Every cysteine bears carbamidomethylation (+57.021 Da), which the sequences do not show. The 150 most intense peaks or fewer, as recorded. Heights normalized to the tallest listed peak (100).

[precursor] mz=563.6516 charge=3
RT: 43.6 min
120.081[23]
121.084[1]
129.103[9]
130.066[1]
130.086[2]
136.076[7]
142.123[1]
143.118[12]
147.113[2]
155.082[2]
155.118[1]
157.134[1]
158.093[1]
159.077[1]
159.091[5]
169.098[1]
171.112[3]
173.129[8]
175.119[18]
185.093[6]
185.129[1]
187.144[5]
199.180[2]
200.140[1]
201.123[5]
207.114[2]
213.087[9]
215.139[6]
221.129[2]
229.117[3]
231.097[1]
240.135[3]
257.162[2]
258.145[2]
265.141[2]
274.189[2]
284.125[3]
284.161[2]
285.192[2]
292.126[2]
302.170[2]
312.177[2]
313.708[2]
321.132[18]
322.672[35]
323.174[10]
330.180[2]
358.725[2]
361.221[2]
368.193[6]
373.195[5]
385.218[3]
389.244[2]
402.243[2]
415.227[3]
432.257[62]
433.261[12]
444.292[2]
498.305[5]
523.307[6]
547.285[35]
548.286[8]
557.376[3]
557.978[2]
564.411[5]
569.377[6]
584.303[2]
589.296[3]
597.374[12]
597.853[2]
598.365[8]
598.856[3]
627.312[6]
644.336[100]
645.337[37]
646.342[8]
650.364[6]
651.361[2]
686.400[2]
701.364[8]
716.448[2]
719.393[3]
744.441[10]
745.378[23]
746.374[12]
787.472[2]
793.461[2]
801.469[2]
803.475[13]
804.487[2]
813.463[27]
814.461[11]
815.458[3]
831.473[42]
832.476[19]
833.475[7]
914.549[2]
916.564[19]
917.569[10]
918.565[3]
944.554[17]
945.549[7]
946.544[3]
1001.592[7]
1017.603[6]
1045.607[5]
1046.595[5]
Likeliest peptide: IDRLVFSITPDASVR (prob. 0.99)
Molecular formula: C75H125N21O23
Theoretical neutral mass: 1687.9257 Da
Error: +4.3 ppm
Explained intensity: 78%
Backbone bonds with an ion: 13 of 14
Order not shown by the fragments: I1-D2
Fragment matches: 175.119 y1, 274.189 y2, 361.221 y3, 432.257 y4, 547.285 y5, 644.336 y6, 322.672 y6++, 745.378 y7, 373.195 y7++, 229.117 b2, 385.218 b3, 498.305 b4, 597.374 b5, 744.441 b6, 831.473 b7, 944.554 b8, 1045.607 b9, 523.307 b9++, 158.093 y1-NH3, 257.162 y2-NH3, 415.227 y4-NH3, 265.141 y5-H2O++, 627.312 y6-NH3, 368.193 b3-NH3, 813.463 b7-H2O, 201.123 a2, 569.377 a5, 716.448 a6, 803.475 a7, 916.564 a8, 557.978 prec-NH3+++, 159.077 int(AS), 185.093 int(PD-CO), 187.144 int(IT-CO), 213.087 int(PD), 215.139 int(IT), 240.135 int(ASV-H2O), 258.145 int(ASV), 284.125 int(PDA), 284.161 int(SIT-H2O), 302.170 int(SIT), 120.081 immonium F, 121.084 immonium F 13C, 323.174 y6++ 13C, 433.261 y4 13C, 548.286 y5 13C, 645.337 y6 13C, 646.342 y6 13C2, 814.461 b7-H2O 13C, 815.458 b7-H2O 13C2, 832.476 b7 13C, 833.475 b7 13C2, 917.569 a8 13C, 918.565 a8 13C2, 945.549 b8 13C

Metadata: The digest was prepared with trypsin. Precursors were fragmented using HCD; instrument: Q Exactive HF.